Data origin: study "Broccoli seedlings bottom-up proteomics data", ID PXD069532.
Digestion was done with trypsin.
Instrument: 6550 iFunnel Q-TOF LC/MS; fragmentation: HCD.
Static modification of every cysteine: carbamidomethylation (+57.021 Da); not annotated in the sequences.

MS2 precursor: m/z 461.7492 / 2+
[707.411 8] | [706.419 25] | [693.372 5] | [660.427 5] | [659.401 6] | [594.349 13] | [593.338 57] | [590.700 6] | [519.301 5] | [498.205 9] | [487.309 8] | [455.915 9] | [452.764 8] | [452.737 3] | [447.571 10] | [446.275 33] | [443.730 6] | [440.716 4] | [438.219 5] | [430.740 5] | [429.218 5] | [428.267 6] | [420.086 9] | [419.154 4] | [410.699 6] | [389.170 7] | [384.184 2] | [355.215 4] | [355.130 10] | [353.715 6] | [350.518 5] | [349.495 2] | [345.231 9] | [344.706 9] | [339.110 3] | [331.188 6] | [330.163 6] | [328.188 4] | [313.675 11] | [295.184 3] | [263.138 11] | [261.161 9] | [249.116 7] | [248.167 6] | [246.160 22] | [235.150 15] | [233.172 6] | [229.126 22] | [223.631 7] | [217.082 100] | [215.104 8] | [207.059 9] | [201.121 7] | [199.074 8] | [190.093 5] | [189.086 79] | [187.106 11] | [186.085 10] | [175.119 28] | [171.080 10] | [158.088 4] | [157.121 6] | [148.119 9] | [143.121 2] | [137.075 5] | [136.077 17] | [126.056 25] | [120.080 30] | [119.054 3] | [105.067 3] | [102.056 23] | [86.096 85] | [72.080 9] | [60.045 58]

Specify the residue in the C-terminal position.
That is arginine (R).

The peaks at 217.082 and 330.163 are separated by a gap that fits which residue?
Gap 113.081: leucine or isoleucine (L/I), residue mass 113.084.

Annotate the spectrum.
m/z 175.119: y1
m/z 246.160: y2
m/z 345.231: y3
m/z 446.275: y4
m/z 593.338: y5
m/z 706.419: y6
m/z 353.715: y6++
m/z 217.082: b2
m/z 330.163: b3
m/z 229.126: y2-NH3
m/z 428.267: y4-H2O
m/z 344.706: y6-H2O++
m/z 199.074: b2-H2O
m/z 60.045: a1
m/z 189.086: a2
m/z 261.161: int LF
m/z 72.080: imm(V)
m/z 86.096: imm(L/I)
m/z 102.056: imm(E)
m/z 120.080: imm(F)

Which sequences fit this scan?
SELFTVAR (98%)

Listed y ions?
y1, y2, y3, y4, y5 and y6.

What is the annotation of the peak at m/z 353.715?
Peak m/z 353.715 -> y6++: the last 6 residues (LFTVAR), charge 2+.

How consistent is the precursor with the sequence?
That is an error of -8.8 ppm, since the calculated m/z is 461.7533.

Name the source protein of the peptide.
MATH domain-containing protein (BOLC3T17397H, A0A3P6AW52), residues 229 to 236.